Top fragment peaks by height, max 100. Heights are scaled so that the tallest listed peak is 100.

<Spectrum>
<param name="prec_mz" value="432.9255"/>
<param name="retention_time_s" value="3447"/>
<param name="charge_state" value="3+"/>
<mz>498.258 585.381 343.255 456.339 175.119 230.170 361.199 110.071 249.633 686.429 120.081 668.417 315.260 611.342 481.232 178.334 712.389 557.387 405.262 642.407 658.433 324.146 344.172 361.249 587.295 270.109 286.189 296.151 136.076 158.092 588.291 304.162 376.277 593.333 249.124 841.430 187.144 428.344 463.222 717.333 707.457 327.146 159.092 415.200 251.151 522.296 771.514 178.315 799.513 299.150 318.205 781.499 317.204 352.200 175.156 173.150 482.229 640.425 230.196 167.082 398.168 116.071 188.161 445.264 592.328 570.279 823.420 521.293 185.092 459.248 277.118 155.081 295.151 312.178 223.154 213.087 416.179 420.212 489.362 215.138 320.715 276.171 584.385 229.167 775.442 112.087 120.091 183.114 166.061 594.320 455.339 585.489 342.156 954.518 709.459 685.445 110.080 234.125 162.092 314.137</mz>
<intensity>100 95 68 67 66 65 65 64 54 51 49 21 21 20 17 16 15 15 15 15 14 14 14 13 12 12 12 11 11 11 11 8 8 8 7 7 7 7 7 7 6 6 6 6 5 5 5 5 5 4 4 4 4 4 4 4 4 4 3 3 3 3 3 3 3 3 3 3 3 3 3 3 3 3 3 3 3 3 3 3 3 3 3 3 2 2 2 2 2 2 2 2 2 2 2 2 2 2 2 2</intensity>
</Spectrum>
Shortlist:
- (tmt)-LLETIHWR 0.99
Mods: a TMT 6/10/11-plex tag on the N-terminus
Formula: C58[13C]4H98N15[15N]O14
Calculated monoisotopic mass: 1295.7553 Da
Mass error: -0.5 ppm
Cleavages seen: 7 of 7
Organism: Homo sapiens
Observed mass: 1295.755 Da
Peak identities:
mz,ion
110.071,imm. H
112.087,imm. R-17
158.092,y1-17
159.092,imm. W
175.119,y1
187.144,internal-TI-28
215.138,internal-TI
223.154,internal-IH-28
230.170,intact tag
249.633,y3^2
251.151,internal-IH
296.151,internal-HW-28
315.260,a1
324.146,internal-HW
343.255,b1
344.172,y2-17
352.200,internal-TIH
361.199,y2
428.344,a2
456.339,b2
481.232,y3-17
498.258,y3
557.387,a3
585.381,b3
593.333,y4-18
594.320,y4-17
611.342,y4
658.433,a4
668.417,b4-18
686.429,b4
712.389,y5
771.514,a5
781.499,b5-18
799.513,b5
823.420,y6-18
841.430,y6
954.518,y7

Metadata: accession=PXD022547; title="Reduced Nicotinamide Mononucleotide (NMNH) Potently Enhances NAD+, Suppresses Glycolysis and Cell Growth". The sample is from Homo sapiens. Experimental condition: material: cultured cells. The digestion used trypsin. The spectra come from Orbitrap Fusion Lumos, and fragmentation was by HCD.